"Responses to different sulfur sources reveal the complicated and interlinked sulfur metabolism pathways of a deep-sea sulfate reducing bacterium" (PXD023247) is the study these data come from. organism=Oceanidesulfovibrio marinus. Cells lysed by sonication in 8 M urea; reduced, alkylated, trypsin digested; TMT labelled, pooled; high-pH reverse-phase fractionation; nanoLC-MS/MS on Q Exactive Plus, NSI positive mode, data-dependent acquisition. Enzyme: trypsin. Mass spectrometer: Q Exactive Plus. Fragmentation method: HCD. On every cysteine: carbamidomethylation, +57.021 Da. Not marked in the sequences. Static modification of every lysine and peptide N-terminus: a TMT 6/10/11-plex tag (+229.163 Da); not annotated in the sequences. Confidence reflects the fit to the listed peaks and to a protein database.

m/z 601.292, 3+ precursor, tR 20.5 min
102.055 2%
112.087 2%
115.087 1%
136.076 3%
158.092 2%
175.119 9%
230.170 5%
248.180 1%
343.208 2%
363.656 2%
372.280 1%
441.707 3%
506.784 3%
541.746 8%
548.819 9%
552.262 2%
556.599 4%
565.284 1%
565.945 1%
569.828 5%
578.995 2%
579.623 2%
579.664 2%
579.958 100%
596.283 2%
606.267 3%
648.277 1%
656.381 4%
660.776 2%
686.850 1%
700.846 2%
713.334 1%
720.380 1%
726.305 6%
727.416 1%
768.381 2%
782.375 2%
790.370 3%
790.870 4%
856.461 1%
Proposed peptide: M[Oxidation]LTEAERPCMYR
Estimated confidence: 0.99
Next best: n/a
Mods: oxidation on M1
Formula: C72[13C]4H125N20[15N]O23S3
Monoisotopic mass: 1800.8524 Da
Intensity explained: 74%
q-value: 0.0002
Species: Oceanidesulfovibrio marinus
Neutral mass: 1800.854 Da
Marked peaks:
102.055 2% <imm. E>
112.087 2% <imm. R-NH3>
115.087 1% <?>
136.076 3% <imm. Y>
158.092 2% <y1-NH3>
175.119 9% <y1>
230.170 5% <cleaved tag>
248.180 1% <?>
343.208 2% <?>
363.656 2% <y5^2>
372.280 1% <?>
441.707 3% <y6^2>
506.784 3% <?>
541.746 8% <y8^2>
548.819 9% <?>
552.262 2% <?>
556.599 4% <?>
565.284 1% <?>
565.945 1% <?>
569.828 5% <?>
578.995 2% <?>
579.623 2% <?>
579.664 2% <?>
579.958 100% <prec-CH4SO^3>
596.283 2% <?>
606.267 3% <y9^2>
648.277 1% <y10-NH3^2>
656.381 4% <b4-CH4SO>
660.776 2% <?>
686.850 1% <?>
700.846 2% <?>
713.334 1% <y11^2>
720.380 1% <b4>
726.305 6% <y5>
727.416 1% <b5-CH4SO>
768.381 2% <?>
782.375 2% <?>
790.370 3% <?>
790.870 4% <?>
856.461 1% <b6-CH4SO>